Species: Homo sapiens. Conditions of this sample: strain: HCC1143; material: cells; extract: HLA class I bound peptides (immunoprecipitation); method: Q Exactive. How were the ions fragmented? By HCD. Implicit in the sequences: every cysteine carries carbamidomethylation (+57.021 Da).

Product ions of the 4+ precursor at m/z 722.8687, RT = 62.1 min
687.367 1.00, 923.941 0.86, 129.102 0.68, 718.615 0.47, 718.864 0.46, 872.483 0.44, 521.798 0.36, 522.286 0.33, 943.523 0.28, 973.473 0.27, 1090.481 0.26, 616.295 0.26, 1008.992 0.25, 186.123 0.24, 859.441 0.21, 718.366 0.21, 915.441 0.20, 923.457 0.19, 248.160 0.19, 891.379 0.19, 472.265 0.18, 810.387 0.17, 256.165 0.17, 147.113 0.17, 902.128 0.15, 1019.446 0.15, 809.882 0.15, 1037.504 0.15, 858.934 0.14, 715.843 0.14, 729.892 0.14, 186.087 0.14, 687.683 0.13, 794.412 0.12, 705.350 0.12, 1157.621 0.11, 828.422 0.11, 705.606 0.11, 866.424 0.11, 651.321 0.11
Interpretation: ANEQKKESKEEETSIDVAGKPNEVTK (confident)
Elemental formula: C120H202N34O48
Calculated mass: 2887.4411 Da
Mass error: +1.6 ppm
Matched intensity: 83%
Backbone bonds with an ion: 15 of 25
Protein match: Monocarboxylate transporter 1 (SLC16A1, P53985)
Organism: Homo sapiens
Peaks accounted for: 129.10 = y1-H2O; 147.11 = y1; 186.09 = b2; 186.12 = internal-GK; 248.16 = y2; 472.27 = y9++; 521.80 = y10++; 616.30 = b16+++; 651.32 = b11++; 687.37 = y6; 687.68 = y19+++; 715.84 = b12++; 718.37 = p-H2O++++; 718.62 = p-NH3++++; 718.86 = p-NH3++++ M+1; 729.89 = y14++; 794.41 = y15++; 809.88 = b14++; 810.39 = b14++ M+1; 828.42 = b7; 858.93 = y16++; 859.44 = y16++ M+1; 866.42 = b15++; 872.48 = y8; 923.46 = y17++; 923.94 = b16++; 943.52 = y9; 973.47 = b17++; 1008.99 = b18++; 1037.50 = b19++; 1157.62 = y11